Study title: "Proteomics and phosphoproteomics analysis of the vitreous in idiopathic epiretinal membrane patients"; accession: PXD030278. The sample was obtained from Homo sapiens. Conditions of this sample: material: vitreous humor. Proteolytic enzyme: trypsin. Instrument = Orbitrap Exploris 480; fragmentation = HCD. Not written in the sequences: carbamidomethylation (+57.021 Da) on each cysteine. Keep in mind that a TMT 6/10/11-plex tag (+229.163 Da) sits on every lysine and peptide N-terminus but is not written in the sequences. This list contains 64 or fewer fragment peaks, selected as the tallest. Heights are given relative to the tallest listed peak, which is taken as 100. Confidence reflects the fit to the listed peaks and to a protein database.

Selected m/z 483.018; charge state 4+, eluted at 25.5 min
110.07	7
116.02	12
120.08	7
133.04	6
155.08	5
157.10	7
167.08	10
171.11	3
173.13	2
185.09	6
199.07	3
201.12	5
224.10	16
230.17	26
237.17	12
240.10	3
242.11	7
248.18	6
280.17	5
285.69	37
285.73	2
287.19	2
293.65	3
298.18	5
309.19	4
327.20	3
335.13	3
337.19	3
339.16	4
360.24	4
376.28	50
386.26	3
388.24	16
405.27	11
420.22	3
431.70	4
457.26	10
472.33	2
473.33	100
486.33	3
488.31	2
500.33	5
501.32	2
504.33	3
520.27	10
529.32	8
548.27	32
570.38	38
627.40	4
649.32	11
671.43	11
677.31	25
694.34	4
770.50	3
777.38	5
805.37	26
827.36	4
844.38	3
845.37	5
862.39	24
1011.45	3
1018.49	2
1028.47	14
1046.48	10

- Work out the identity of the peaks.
  y2 473.33, y1 376.28, y3 570.38, y3 2+ 285.69, b3 548.27, b5 805.37, cleaved tag 230.17, b4 677.31, b6 862.39, b2 388.24, int(GPS-H2O) 224.10, b8-H2O 1028.47, y2 2+ 237.17, a4 649.32, y4 671.43, b8 1046.48, int(PS-H2O) 167.08, a3 520.27, int(PS-CO) 157.10, int(GPS) 242.11, int(PS) 185.09, imm(C(cam)) 133.04, int(PSI-H2O) 280.17, a5 777.38, int(SI) 201.12, int(PSI) 298.18, int(GP) 155.08, a2 360.24, y5 770.50, b6-H2O 844.38, b1 287.19, a8 1018.49, int(SI-CO) 173.13

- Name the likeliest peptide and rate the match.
  GTCEQGPSIVTPPK
Confidence: 0.99

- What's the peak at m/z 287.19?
  The peak at m/z 287.19 belongs to b1, i.e. the first residue (G), charge 1+.